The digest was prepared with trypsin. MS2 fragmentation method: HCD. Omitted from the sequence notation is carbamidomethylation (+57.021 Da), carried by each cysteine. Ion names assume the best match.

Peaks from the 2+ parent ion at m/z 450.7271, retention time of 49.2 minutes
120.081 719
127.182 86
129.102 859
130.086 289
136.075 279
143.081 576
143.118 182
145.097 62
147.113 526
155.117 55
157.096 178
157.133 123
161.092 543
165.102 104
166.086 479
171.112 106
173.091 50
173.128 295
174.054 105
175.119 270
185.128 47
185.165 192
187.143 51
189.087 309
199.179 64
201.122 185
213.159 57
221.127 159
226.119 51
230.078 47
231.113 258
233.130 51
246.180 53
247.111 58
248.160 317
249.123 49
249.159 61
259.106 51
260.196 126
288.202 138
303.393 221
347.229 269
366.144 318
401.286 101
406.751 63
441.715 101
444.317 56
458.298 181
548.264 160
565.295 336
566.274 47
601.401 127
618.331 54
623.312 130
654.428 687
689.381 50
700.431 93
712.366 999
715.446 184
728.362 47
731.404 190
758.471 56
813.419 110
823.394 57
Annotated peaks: 147.113 is y1, 248.160 is y2, 347.229 is y3, 565.295 is y4, 712.366 is y5, 813.419 is y6, 189.087 is b2, 129.102 is y1-H2O, 130.086 is y1-NH3, 161.092 is a2, 120.081 is Imm-F
Rank 1: STFW[Dioxidation]VTK
Confidence in the match: 0.90
Runners-up: none
PTMs: dioxidation on W4
Molecular formula: C42H61N9O13
Mass error: +0.8 ppm
Matched intensity: 41%
Cleavages seen: 6 of 6
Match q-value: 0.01
Residues the ladder does not order: none